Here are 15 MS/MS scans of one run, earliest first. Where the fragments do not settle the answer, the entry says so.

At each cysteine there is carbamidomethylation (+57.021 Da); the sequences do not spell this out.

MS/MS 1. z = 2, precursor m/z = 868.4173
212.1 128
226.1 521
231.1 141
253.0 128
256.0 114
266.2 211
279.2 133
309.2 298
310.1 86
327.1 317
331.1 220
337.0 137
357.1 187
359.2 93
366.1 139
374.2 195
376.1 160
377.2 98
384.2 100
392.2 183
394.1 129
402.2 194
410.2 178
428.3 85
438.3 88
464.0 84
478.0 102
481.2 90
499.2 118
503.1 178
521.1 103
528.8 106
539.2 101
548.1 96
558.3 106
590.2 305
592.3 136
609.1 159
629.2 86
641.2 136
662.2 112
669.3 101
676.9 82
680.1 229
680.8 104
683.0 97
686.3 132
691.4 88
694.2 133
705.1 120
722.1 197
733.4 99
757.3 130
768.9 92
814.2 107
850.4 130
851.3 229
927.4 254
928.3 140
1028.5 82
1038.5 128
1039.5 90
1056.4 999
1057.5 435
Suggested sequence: KHQYEAGLEPQTTAY (confidence 0.99)
Modifications: none; Matched intensity: 34%; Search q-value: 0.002; From protein: D-alanine aminotransferase (dat, O07597); Measured neutral mass: 1734.820 Da
Annotated peaks: 1056.4: b9 | 1057.5: b9 M+1 | 927.4: b8 | 680.1: y6 | 266.2: b2 | 376.1: b3-H2O | 928.3: b8 M+1 | 366.1: a3 | 686.3: b5 | 757.3: b6 | 394.1: b3 | 1038.5: b9-H2O | 253.0: y2 | 814.2: b7 | 539.2: b4-H2O | 669.3: b5-NH3 | 1039.5: b9-H2O M+1

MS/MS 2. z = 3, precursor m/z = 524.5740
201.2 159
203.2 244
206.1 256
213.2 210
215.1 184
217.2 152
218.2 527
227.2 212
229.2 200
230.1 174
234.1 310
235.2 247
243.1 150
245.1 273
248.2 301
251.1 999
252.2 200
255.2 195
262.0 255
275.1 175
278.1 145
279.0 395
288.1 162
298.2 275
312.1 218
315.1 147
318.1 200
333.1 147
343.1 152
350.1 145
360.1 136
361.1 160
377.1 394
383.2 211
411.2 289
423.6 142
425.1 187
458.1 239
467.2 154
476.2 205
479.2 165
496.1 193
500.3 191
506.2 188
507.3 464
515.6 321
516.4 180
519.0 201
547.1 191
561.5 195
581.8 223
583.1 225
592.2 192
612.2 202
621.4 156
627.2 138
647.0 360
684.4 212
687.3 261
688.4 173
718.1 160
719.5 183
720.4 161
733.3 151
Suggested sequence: MFMGEYQHTIDAK with an M+1 precursor (confidence 0.98)
Modifications: none; Matched intensity: 20%; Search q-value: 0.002; From protein: Transcriptional regulator MraZ (mraZ, P55343); Measured neutral mass: 1570.700 Da (M+1 peak)
Annotated peaks: 251.1: a2 | 218.2: y2 | 279.0: b2 | 647.0: y11^2+ | 684.4: y6 | 547.1: y5 | 467.2: b4 | 333.1: y3

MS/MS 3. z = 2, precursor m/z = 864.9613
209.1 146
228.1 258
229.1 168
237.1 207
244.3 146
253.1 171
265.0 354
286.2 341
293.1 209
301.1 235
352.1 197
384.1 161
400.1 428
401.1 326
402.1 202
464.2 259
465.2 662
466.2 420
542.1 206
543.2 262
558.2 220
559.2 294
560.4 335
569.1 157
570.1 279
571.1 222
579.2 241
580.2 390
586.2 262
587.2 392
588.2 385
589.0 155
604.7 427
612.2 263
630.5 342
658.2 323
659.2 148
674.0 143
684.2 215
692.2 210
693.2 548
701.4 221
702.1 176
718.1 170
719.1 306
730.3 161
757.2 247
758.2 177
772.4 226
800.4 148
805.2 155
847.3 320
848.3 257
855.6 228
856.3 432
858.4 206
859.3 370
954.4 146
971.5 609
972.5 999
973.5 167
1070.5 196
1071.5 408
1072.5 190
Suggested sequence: EYLDHVLSSNGLRPK with an M+1 precursor (confidence 0.75); EYLDHVLSSN(deam)GLRPK (confidence 0.25)
From protein: HTH-type transcriptional regulator CysL (cysL, P39647); Measured neutral mass: 1727.908 Da (M+1 peak)
Annotated peaks, taking the likeliest candidate: 971.5: y9 | 400.1: y3 | 604.7: y11^2+ | 265.0: a2 | 658.2: b5 | 570.1: y5 | 757.2: b6 | 855.6: p-H2O^2+ | 684.2: y6 | 293.1: b2 | 858.4: y8 | 1070.5: y10 | 659.2: b5 M+1 | 244.3: y2

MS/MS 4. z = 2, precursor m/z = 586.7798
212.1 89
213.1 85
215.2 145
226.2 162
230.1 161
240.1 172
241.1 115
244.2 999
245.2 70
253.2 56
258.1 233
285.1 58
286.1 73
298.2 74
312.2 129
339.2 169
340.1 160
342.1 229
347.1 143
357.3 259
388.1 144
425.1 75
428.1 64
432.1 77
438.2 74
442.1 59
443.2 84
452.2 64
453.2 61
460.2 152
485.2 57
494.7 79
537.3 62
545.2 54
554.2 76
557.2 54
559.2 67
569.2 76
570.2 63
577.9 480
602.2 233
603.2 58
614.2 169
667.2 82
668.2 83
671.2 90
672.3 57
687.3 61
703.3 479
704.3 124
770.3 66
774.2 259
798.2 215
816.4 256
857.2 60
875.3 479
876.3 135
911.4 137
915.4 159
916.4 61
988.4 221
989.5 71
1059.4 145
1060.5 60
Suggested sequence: IAITCGNTHW (confidence 0.99)
Modifications: only the fixed ones; Matched intensity: 32%; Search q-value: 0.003; From protein: 2,3-dihydroxybenzoate-AMP ligase (dhbE, P40871); Measured neutral mass: 1171.545 Da
Annotated peaks: 577.9: p-H2O^2+ | 875.3: y7 | 774.2: y6 | 342.1: y2 | 988.4: y8 | 614.2: y5 | 1059.4: y9 | 388.1: y6^2+ | 876.3: y7 M+1 | 443.2: y3 | 494.7: y8^2+ | 425.1: y3-H2O | 438.2: y7^2+ | 298.2: b3 | 989.5: y8 M+1 | 559.2: b5 | 1060.5: y9 M+1 | 857.2: y7-H2O | 557.2: y4

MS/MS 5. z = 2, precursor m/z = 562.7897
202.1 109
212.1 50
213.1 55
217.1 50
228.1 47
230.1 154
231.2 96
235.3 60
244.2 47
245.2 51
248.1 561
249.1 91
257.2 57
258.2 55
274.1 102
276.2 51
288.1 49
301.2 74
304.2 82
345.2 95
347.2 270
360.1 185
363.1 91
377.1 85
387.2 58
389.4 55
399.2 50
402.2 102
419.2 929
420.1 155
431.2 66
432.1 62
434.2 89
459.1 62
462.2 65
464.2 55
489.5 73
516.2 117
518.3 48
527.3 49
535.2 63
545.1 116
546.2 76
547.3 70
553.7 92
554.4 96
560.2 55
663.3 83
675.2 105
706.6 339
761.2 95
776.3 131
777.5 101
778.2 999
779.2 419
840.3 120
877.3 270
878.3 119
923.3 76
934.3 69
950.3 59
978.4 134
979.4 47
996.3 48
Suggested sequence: RFDPFDVTK (confidence 0.99)
Modifications: none; Matched intensity: 61%; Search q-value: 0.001; From protein: Vegetative catalase (katA, P26901); Measured neutral mass: 1123.565 Da
Annotated peaks: 778.2: b6 | 419.2: b3 | 248.1: y2 | 779.2: b6 M+1 | 706.6: y6 | 347.2: y3 | 877.3: b7 | 420.1: b3 M+1 | 230.1: y2-H2O | 978.4: b8 | 878.3: b7 M+1 | 516.2: b4 | 402.2: b3-NH3 | 761.2: b6-NH3 | 553.7: p-H2O^2+ | 663.3: b5 | 304.2: b2 | 462.2: y4 | 276.2: a2 | 979.4: b8 M+1

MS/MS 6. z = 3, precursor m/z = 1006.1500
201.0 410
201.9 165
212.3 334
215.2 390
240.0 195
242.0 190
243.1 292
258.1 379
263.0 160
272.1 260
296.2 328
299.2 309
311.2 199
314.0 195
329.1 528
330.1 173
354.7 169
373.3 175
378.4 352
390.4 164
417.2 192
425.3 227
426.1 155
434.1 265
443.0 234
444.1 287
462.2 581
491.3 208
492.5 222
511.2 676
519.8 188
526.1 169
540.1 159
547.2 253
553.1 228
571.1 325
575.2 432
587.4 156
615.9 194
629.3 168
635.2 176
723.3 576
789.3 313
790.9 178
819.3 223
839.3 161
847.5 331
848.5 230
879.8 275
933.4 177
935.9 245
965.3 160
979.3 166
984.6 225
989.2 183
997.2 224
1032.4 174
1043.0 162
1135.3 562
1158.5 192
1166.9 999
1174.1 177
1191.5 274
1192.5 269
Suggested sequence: ELAEQIPNSYIPM(ox)QFDNTANPDAHRK with an M+1 precursor (confidence 0.80)
Measured neutral mass: 3015.428 Da (M+1 peak)
Annotated peaks: 1166.9: y20^2+ | 511.2: y4 | 723.3: y6 | 215.2: a2 | 296.2: b3-H2O | 571.1: b5 | 243.1: b2 | 879.8: y15^2+ | 935.9: y16^2+ | 443.0: b4 | 553.1: b5-H2O | 819.3: y7-H2O | 314.0: b3 | 965.3: b9-NH3

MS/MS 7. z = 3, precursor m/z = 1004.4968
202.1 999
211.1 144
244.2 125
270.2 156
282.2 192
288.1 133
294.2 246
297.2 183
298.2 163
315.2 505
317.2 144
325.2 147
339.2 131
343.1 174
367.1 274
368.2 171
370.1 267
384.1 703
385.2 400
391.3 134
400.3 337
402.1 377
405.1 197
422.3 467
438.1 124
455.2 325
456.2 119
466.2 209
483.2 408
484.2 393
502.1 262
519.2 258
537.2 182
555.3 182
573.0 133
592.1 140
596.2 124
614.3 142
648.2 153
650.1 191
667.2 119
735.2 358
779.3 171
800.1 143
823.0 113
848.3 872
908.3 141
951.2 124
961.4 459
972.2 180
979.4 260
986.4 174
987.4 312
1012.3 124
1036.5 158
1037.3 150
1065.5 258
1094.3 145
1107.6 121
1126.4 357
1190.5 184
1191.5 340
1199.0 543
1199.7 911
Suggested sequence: SNLSVLPIDEHTEENPEAKQELDQFK with an M+1 precursor (confidence 0.75); SNLSVLPIDEHTEENPEAKQ(deam)ELDQFK (confidence 0.25)
From protein: Trifunctional nucleotide phosphoesterase protein YfkN (yfkN, O34313); Measured neutral mass: 3010.469 Da (M+1 peak)
Annotated peaks, taking the likeliest candidate: 202.1: b2 | 384.1: b4-H2O | 1199.0: y20^2+ | 315.2: b3 | 422.3: y3 | 402.1: b4 | 979.4: b18-H2O^2+ | 294.2: y2 | 537.2: y4 | 972.2: y16^2+ | 779.3: y6 | 1036.5: y17^2+ | 614.3: b6 | 1107.6: b20-H2O^2+

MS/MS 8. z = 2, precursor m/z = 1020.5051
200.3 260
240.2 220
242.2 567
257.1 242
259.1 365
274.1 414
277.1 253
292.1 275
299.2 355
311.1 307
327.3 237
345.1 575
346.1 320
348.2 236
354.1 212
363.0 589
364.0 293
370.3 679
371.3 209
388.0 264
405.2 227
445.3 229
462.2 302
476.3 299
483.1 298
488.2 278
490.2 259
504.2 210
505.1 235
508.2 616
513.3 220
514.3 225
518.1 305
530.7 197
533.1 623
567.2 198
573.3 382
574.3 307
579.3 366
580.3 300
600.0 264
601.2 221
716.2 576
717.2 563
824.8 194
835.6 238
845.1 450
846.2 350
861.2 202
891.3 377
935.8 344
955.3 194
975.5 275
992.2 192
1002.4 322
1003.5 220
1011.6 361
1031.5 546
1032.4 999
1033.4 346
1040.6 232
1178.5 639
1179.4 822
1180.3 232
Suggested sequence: AVAQYLSQFGEEHAYAVR with an M+1 precursor (confidence 0.99)
Modifications: none; Matched intensity: 34%; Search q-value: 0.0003; From protein: Rifampicin phosphotransferase (rph, O34309); Measured neutral mass: 2038.996 Da (M+1 peak)
Annotated peaks: 370.3: b4 | 1178.5: y10 | 533.1: b5 | 508.2: y4 | 716.2: y6 | 345.1: y3 | 242.2: b3 | 1031.5: y9 | 845.1: y7 | 274.1: y2 | 579.3: y5 | 490.2: y4-H2O | 257.1: y2-NH3 | 835.6: y14^2+ | 505.1: a5 | 371.3: b4 M+1 | 861.2: b8

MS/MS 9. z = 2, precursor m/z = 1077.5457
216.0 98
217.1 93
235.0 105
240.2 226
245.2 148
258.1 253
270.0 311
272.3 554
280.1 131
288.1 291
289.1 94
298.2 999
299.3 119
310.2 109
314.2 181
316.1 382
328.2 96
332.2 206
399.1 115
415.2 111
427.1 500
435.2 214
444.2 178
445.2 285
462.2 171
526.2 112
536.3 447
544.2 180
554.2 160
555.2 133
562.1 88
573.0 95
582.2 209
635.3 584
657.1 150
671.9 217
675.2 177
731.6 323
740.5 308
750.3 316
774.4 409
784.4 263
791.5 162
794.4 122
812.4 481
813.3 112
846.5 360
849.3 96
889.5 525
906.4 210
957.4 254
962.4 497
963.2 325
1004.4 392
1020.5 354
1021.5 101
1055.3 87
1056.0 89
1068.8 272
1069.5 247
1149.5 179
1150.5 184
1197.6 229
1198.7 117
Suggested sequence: TEPFSLHPGLAN(deam)DSVSGGVIR (confidence 0.98)
Modifications: deamidation on N12; Matched intensity: 32%; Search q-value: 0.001; From protein: Oligopeptide-binding protein OppA (oppA, P24141); Measured neutral mass: 2153.077 Da
Annotated peaks: 889.5: y9 | 962.4: y19^2+ | 812.4: b7 | 774.4: y8 | 1004.4: y10 | 740.5: y15^2+ | 288.1: y2 | 1068.8: p-H2O^2+ | 784.4: a7 | 671.9: y14^2+ | 1150.5: b11 | 544.2: b5-H2O | 444.2: y4 | 675.2: b6 | 794.4: b7-H2O | 813.3: b7 M+1 | 310.2: b3-H2O | 328.2: b3 | 562.1: b5

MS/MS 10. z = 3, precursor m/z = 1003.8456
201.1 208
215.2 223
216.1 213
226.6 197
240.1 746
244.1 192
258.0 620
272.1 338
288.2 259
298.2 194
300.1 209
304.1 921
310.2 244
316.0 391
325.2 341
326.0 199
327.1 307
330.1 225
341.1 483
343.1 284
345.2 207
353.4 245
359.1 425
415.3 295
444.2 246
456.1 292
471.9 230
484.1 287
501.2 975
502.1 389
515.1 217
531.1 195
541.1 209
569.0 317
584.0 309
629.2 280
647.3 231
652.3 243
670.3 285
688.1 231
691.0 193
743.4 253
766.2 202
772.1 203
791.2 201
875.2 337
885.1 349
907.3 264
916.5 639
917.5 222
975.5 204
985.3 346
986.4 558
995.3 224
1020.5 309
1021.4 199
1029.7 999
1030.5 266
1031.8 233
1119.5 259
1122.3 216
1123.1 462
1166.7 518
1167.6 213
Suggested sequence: IGSISGSYWYENAAETIHISSLKPGTAR with an M+1 precursor (confidence 0.85)
Modifications: none; Matched intensity: 37%; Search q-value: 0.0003; From protein: Uncharacterized protein YbbA (ybbA, P55192); Measured neutral mass: 3008.515 Da (M+1 peak)
Annotated peaks: 1029.7: y10 or y19^2+ | 501.2: y5 | 240.1: b3-H2O | 916.5: y9 | 258.0: b3 | 1166.7: y11 | 502.1: y5 M+1 | 584.0: y11^2+ | 415.3: y8^2+ | 484.1: y5-NH3 | 343.1: a4 | 629.2: y6 | 330.1: y3-NH3 | 917.5: y9 M+1 | 515.1: b6 | 1167.6: y11 M+1 | 791.2: y15^2+ | 691.0: y13^2+

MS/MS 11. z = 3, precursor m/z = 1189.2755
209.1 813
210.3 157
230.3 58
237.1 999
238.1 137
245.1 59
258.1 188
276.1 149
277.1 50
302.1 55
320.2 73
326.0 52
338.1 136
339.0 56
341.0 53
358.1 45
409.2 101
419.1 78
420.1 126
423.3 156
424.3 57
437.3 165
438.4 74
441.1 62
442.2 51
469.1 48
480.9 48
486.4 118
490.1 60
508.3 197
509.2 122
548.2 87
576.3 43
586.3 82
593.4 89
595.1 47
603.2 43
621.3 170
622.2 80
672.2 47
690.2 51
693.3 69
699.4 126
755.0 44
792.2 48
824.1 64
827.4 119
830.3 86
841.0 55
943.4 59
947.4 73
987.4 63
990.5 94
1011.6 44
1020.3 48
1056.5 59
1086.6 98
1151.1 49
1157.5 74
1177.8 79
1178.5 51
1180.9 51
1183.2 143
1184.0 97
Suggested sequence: HVTVALSGEGADELFGGYNIYREPLSLKPFER with an M+1 precursor (confidence 0.50); HVTVALSGEGADELFGGYN(deam)IYREPLSLKPFER (confidence 0.40)
From protein: Asparagine synthetase [glutamine-hydrolyzing] 1 (asnB, P54420); Measured neutral mass: 3564.805 Da (M+1 peak)
Annotated peaks, taking the likeliest candidate: 237.1: b2 | 209.1: a2 | 508.3: b5 | 621.3: b6 | 437.3: b4 | 1183.2: p-H2O^3+ | 338.1: b3 | 827.4: b23^3+ | 409.2: a4 | 1086.6: y9 | 593.4: a6 | 548.2: y4 | 622.2: b6 M+1 | 320.2: b3-H2O

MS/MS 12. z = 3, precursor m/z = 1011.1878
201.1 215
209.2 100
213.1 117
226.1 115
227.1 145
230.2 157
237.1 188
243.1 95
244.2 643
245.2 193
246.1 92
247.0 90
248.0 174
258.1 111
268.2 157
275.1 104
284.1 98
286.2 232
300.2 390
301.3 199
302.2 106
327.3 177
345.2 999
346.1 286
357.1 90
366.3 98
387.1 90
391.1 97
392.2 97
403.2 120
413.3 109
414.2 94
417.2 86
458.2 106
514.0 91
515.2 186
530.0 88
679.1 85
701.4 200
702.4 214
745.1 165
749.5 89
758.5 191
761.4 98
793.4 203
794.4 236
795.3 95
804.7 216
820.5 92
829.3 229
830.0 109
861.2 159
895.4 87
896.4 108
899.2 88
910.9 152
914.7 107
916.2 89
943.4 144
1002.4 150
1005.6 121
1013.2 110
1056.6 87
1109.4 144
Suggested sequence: LATYTKDDAFDHHAAIGFIELWGLPTK with an M+1 precursor (confidence 0.99)
Modifications: none; Matched intensity: 31%; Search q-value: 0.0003; From protein: Argininosuccinate synthase (argG, O34347); Measured neutral mass: 3030.542 Da (M+1 peak)
Annotated peaks: 345.2: y3 | 286.2: b3 | 793.4: b7 | 701.4: y6 | 758.5: b13^2+ or y14^2+ | 515.2: y5 | 248.0: y2 | 268.2: b3-H2O | 1109.4: b20^2+ or b10-NH3 | 943.4: y8 | 258.1: a3 or y5^2+ | 914.7: b17^2+ | 458.2: y4 | 749.5: b13-H2O^2+ or y14-H2O^2+ | 1056.6: y9 | 895.4: y16^2+

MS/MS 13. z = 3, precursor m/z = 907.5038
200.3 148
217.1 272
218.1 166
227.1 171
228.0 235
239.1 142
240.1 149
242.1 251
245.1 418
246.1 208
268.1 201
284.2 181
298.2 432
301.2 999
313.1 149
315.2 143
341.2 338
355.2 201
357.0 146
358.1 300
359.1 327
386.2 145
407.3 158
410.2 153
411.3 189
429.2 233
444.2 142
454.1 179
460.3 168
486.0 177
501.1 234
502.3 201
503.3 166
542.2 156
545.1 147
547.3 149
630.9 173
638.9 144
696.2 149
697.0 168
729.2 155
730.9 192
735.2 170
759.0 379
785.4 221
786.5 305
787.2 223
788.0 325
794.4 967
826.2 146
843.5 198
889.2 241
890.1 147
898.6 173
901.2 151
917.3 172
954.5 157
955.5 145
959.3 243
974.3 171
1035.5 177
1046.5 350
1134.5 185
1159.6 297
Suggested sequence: LMIAGADAVVPISDGQVQPLIAIYHK with an M+1 precursor (confidence 0.70)
Measured neutral mass: 2719.490 Da (M+1 peak)
Annotated peaks: 245.1: b2 | 788.0: y23^3+ | 358.1: b3 | 217.1: a2 | 429.2: b4 or y3-H2O | 785.4: y14^2+ | 284.2: y2 | 227.1: b2-H2O | 954.5: y8 | 542.2: y4-H2O or y9^2+ | 901.2: p-H2O^3+

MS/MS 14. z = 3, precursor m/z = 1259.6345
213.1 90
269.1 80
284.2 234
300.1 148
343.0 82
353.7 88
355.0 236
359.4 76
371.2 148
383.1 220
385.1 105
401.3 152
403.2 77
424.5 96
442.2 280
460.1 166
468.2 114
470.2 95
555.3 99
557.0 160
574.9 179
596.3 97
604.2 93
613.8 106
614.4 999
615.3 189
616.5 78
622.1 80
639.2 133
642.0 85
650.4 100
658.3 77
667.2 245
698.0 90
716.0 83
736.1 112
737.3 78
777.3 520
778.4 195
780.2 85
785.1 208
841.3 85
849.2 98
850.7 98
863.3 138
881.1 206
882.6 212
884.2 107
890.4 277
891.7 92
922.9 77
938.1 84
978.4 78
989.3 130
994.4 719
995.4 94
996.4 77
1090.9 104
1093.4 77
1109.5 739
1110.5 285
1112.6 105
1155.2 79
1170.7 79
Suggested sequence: HMQNGVTLIDPM(ox)N(deam)TYISPDAVIGSDTVIYPGTVIK (confidence 0.45); HMQNGVTLIDPM(ox)NTYISPDAVIGSDTVIYPGTVIK with an M+1 precursor (confidence 0.35); HMQN(deam)GVTLIDPM(ox)NTYISPDAVIGSDTVIYPGTVIK (confidence 0.05)
From protein: Bifunctional protein GlmU (glmU, P14192); Measured neutral mass: 3775.882 Da
Annotated peaks, taking the likeliest candidate: 614.4: y6 | 1109.5: b10 | 994.4: b9 | 777.3: y7 | 1110.5: b10 M+1 | 442.2: y4-H2O | 890.4: y8 | 667.2: b6 | 881.1: b8 | 778.4: y7 M+1 | 615.3: y6 M+1 | 460.1: y4 | 863.3: b8-H2O | 555.3: b10^2+ | 596.3: y6-H2O | 995.4: b9 M+1 | 269.1: b2 | 1155.2: y22^2+ | 922.9: y18^2+ | 359.4: y3

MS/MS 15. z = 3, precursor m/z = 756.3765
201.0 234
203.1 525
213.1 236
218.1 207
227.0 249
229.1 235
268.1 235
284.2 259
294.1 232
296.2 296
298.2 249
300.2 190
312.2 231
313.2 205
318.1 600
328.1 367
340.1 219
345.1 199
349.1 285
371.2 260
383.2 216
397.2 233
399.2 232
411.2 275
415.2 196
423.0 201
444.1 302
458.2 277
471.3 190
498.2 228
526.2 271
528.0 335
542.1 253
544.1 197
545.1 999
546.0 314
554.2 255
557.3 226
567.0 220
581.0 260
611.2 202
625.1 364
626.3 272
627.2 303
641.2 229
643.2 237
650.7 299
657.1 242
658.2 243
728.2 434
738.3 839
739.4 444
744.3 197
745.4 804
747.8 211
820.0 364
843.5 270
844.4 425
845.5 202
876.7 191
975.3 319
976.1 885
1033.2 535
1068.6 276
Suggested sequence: MADPTIVEEVMNAVSIPVMAK with a sodium ion in place of a proton (+21.982 Da) (unlocalised) (confidence 0.90)
From protein: Pyridoxal 5'-phosphate synthase subunit PdxS (pdxS, P37527); Measured neutral mass: 2266.108 Da
Annotated peaks: 545.1: y5 | 745.4: y7 | 318.1: b3 | 1033.2: y19^2+ | 203.1: b2 | 728.2: b7 | 844.4: y8 | 820.0: y15^2+ | 975.3: y18^2+ | 546.0: y5 M+1 | 349.1: y3 | 1068.6: y20^2+ | 581.0: y11^2+ | 554.2: b10^2+ | 658.2: y6 | 397.2: b4-H2O | 498.2: b5-H2O | 218.1: y2 | 845.5: y8 M+1 | 415.2: b4 | 876.7: y16^2+

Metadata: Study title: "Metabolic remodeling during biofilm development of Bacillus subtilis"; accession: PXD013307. Origin (species): Bacillus subtilis subsp. subtilis NCIB 3610 = ATCC 6051 = DSM 10. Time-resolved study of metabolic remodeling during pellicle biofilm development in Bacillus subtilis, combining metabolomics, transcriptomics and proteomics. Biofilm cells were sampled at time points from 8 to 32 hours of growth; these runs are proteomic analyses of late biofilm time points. Sample details: strain: NCIB 3610; material: pellicle biofilm cells; time: 28 h. The proteins underwent trypsin digestion. Fragmentation mode: HCD. Expect fragment mass errors of up to 0.5 m/z.